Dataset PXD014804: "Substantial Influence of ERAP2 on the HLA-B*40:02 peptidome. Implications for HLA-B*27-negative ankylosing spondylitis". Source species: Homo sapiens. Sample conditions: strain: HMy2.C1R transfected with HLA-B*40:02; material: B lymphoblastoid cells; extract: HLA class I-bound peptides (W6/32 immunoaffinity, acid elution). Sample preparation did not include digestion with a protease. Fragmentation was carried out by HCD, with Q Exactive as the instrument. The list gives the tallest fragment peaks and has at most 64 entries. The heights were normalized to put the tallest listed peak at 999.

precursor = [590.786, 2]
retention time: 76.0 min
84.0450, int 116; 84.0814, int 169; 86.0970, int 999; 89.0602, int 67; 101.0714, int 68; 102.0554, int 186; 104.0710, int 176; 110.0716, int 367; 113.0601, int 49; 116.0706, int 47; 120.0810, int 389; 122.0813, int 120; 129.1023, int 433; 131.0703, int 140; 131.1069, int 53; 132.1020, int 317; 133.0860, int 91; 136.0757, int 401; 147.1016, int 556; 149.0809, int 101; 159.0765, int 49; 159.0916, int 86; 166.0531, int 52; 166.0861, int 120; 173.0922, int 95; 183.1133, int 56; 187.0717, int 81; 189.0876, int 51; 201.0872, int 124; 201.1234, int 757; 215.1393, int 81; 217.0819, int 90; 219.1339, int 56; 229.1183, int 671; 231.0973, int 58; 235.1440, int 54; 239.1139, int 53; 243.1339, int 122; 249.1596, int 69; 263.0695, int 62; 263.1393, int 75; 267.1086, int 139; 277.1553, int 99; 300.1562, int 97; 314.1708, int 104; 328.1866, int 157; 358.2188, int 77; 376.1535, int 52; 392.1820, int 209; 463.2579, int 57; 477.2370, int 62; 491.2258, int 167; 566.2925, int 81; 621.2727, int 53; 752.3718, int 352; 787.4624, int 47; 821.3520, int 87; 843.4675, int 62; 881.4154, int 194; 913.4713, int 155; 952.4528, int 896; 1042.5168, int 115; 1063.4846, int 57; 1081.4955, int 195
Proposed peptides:
1) VEAEWRYDL (0.99)
Modified residues: none
Elemental formula: C54H77N13O17
Calculated monoisotopic mass: 1179.5560 Da
Intensity explained: 52%
Bond coverage: 6 of 8
Species: Homo sapiens
Residues the ladder does not order: R6-D8
Fragment matches: 84.0450 -> Imm-E-H2O; 86.0970 -> Imm-L/I; 102.0554 -> Imm-E; 132.1020 -> y1; 136.0757 -> Imm-Y; 159.0916 -> Imm-W; 173.0922 -> int(EA-CO); 201.0872 -> int(EA); 201.1234 -> a2; 229.1183 -> b2; 300.1562 -> b3; 392.1820 -> y3-H2O; 566.2925 -> y4; 752.3718 -> y5; 881.4154 -> y6; 952.4528 -> y7; 1063.4846 -> y8-H2O; 1081.4955 -> y8